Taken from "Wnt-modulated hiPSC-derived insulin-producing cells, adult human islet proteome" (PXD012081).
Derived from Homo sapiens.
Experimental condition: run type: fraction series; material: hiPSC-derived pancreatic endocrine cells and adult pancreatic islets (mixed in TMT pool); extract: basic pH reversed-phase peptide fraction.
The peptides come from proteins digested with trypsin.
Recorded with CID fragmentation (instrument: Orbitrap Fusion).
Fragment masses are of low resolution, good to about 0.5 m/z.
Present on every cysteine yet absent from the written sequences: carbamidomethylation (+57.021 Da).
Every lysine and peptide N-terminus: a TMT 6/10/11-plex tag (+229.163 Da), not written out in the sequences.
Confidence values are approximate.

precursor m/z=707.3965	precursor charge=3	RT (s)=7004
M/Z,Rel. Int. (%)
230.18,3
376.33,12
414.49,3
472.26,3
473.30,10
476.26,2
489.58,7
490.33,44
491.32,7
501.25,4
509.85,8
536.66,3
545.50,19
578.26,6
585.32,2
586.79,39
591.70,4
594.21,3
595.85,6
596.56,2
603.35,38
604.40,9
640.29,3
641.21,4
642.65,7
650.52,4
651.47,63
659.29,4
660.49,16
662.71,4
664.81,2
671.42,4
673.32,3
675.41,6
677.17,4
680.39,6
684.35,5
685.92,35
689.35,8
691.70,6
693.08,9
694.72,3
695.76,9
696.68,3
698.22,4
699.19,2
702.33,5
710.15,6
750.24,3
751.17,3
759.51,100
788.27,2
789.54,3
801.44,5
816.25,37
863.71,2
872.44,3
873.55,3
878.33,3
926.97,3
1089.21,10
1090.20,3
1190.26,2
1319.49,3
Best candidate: VFQANNDATEVVLNK (0.99)
PTMs: only the fixed ones; Precursor error: -0.1 ppm; Matched intensity: 48%; Precursor neutral mass: 2119.168 Da; Residues the ladder does not order: V1-F2, Q3-A4, N6-D7
Assignments: {"376.33": "y1", "490.33": "y2", "603.35": "y3", "476.26": "b2", "675.41": "b4", "789.54": "b5", "509.85": "b7++", "545.50": "b8++", "595.85": "b9++", "660.49": "b10++", "816.25": "b13++", "473.30": "y2-NH3", "586.79": "b9-H2O++", "651.47": "b10-H2O++", "491.32": "y2 iso1"}